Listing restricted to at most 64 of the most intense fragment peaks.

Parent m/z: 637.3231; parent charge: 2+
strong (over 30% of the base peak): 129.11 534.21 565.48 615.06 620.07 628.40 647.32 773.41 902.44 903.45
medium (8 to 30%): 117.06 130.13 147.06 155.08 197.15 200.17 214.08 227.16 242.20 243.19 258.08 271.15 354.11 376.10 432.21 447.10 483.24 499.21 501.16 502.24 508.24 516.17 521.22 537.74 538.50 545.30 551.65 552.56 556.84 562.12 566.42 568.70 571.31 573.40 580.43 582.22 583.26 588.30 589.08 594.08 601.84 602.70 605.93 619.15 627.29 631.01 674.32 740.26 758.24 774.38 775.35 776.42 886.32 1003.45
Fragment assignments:
147.06,y1+ +K
376.10,y3+ +TQ
447.10,y4+ +A
534.21,y5+ +S
647.32,y6+ +L
775.35,y7+ +Q
903.45,y8+ +Q
565.48,y10++ +PE
242.20,b2+ +(cam)-SP
499.21,b4+ +EQ
627.29,b5+ +Q
740.26,b6+ +L
129.11,y1-H2O+
258.08,y2-NH3+
117.06,a1+
214.08,a2+
628.40,parent-H2O++
Best match: (cam)-SPEQQLSATQK [75%] or something unlisted [25%]
Precursor neutral mass: 1272.632 Da

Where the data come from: Proteolysis was carried out with trypsin. Fragmentation type: HCD. Fragment m/z values are accurate only to about 0.5.